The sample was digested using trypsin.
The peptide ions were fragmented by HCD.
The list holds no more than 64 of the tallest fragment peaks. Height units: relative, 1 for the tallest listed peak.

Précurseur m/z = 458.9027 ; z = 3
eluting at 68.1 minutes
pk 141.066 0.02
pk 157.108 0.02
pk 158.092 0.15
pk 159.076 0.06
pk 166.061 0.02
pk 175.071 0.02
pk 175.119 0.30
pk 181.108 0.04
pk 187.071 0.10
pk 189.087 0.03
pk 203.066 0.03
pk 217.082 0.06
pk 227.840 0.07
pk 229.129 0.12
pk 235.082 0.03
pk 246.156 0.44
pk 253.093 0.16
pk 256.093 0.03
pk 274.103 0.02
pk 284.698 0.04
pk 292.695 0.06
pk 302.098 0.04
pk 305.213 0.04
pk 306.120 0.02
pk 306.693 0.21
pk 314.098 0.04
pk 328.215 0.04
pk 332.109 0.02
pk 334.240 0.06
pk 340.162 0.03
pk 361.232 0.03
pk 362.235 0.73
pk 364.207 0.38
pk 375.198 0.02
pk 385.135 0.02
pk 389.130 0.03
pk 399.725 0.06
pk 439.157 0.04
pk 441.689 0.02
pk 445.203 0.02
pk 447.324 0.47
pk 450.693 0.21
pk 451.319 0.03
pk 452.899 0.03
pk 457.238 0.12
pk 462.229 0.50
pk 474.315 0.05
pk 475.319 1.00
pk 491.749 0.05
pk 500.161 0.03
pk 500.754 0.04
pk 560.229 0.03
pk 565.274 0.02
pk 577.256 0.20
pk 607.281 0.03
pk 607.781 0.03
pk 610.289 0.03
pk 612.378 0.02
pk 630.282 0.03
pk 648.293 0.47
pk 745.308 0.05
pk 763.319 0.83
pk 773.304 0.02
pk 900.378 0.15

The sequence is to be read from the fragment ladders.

Precursor m/z 458.9027, charge 3+, neutral mass 1373.686 Da.

y series, read from the C-terminus, beginning at water plus a proton (19.018):
y1 175.119: +156.101 = R
y2 246.156: +71.037 = A
y3 375.198: +129.042 = E
y4 462.229: +87.031 = S
y5 577.256: +115.027 = D
y6 648.293: +71.037 = A
y7 763.319: +115.026 = D
y8 900.378: +137.059 = H
From the final y ion to the whole peptide (MH+): 474.32 = a mass that would fit A + V, or G + L/I, after taking off the terminal +304.21

b series from the N-terminal end, starting value H+ (1.007):
b1 362.235: +361.228 = G with the terminal +304.21
b2 475.319: +113.084 = L/I
b3 612.378: +137.059 = H

Spectrum assigned to [TMTpro]-GIHDADSEAR (calc. 1373.686 Da). Note that the steps do not separate L from I.

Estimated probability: 0.99
Peak labels: 175.119 [y1]; 246.156 [y2]; 375.198 [y3]; 462.229 [y4]; 577.256 [y5]; 648.293 [y6]; 763.319 [y7]; 900.378 [y8]; 450.693 [y8^2]; 362.235 [b1]; 475.319 [b2]; 612.378 [b3]; 306.693 [b3^2]; 364.207 [b4^2]; 399.725 [b5^2]; 457.238 [b6^2]; 500.754 [b7^2]; 565.274 [b8^2]; 157.108 [y1-18]; 158.092 [y1-17]; 229.129 [y2-17]; 445.203 [y4-17]; 560.229 [y5-17]; 630.282 [y6-18]; 745.308 [y7-18]; 441.689 [y8-18^2]; 491.749 [b7-18^2]; 334.240 [a1]; 447.324 [a2]; 452.899 [p-18^3]; 159.076 [internal DA-28]; 175.071 [internal DS-28]; 187.071 [internal DA]; 189.087 [internal SE-28]; 203.066 [internal DS]; 217.082 [internal SE]; 253.093 [internal HD]; 256.093 [internal ADS-18]; 274.103 [internal ADS]; 302.098 [internal DAD]; 314.098 [internal DSE-18]; 332.109 [internal DSE]; 389.130 [internal DADS]; 439.157 [internal HDAD]; 305.213 [tag ion]